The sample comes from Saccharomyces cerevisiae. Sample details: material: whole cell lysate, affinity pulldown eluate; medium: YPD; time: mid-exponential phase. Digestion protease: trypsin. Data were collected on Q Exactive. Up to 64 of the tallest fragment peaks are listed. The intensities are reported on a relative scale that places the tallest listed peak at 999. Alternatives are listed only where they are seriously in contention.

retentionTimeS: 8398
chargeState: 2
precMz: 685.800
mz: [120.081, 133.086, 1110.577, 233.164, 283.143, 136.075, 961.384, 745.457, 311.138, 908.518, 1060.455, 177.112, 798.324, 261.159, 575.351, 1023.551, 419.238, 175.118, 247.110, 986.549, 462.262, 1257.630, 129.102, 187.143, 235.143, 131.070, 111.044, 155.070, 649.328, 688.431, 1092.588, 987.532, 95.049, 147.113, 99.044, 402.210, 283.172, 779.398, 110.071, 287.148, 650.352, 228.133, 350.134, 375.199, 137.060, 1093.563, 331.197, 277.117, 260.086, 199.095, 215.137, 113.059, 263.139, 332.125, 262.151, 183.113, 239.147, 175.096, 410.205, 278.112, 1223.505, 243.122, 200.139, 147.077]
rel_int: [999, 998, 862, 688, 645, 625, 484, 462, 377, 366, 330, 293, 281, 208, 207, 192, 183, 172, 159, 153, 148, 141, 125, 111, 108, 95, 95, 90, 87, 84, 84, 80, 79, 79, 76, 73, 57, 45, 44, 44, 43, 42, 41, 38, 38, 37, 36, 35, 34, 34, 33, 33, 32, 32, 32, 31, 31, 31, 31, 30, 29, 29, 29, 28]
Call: FYVYC[Methylthio]TEPFR, probability 99%
Formula: C65H87N13O16S2; Calculated mass: 1369.5835 Da; Matched intensity: 38%; Cleavages seen: 6 of 9; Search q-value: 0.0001; Protein match: Endoplasmic reticulum transmembrane helix translocase (SPF1, P39986); Location: 465-474; Protein's organism: Saccharomyces cerevisiae; Neutral mass: 1369.585 Da
Peaks accounted for: 120.08 immonium F; 283.14 a2; 136.08 immonium Y; 961.38 y7; 311.14 b2; 1060.46 y8; 798.32 y6; 419.24 y3; 175.12 y1; 649.33 y5; 402.21 y3-NH3; 410.21 b3
Further peaks fit a co-eluting peptide: IFSDYGLLSLSR, charge 2, m/z 685.87; its peaks: 261.16 b2; 262.15 y2; 462.26 y4; 575.35 y5; 688.43 y6; 745.46 y7; 908.52 y8; 1110.58 y10